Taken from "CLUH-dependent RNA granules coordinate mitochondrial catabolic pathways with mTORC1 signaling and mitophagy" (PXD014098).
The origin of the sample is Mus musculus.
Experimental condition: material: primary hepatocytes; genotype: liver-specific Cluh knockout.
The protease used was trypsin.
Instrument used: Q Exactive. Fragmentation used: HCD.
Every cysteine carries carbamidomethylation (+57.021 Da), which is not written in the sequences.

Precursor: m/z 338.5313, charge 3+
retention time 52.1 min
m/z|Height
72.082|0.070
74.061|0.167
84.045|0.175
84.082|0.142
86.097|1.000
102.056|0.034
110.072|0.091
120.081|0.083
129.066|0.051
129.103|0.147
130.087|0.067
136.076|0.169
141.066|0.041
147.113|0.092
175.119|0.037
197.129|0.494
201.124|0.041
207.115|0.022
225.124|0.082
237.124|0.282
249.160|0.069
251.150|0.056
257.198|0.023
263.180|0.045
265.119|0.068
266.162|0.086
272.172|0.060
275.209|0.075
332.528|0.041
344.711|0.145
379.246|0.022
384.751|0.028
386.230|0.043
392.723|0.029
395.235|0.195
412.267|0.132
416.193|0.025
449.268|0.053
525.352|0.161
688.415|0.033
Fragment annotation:
y1 +K	147.113
y1^2	74.061
y2 +K	275.209
y3 +H	412.267
y4 +I	525.352
y4^2	263.180
y5 +Y	688.415
y5^2	344.711
y6^2 +T	395.235
b2 +[Gln->pyro-Glu]-QL	225.124
y1-H2O	129.103
y1-NH3	130.087
y2-H2O	257.198
y6-H2O^2	386.230
b2-H2O	207.115
a1	84.045
a2	197.129
parent-H2O^3	332.528
internal TY-CO	237.124
internal IH	251.150
internal TY	265.119
internal HK	266.162
internal IHK	379.246
imm(K-NH3)	84.082
imm(L/I)	86.097
imm(H)	110.072
imm(Y)	136.076
Possible identities:
1. [Gln->pyro-Glu]-QLTYIHKK - 99%
Mods: cyclisation to pyroglutamate on the N-terminus
Intensity explained: 87%
Cleavages seen: 6 of 7
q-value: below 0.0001
Taxon: Mus musculus
Precursor neutral mass: 1012.572 Da
Residues the ladder does not order: Q1-L2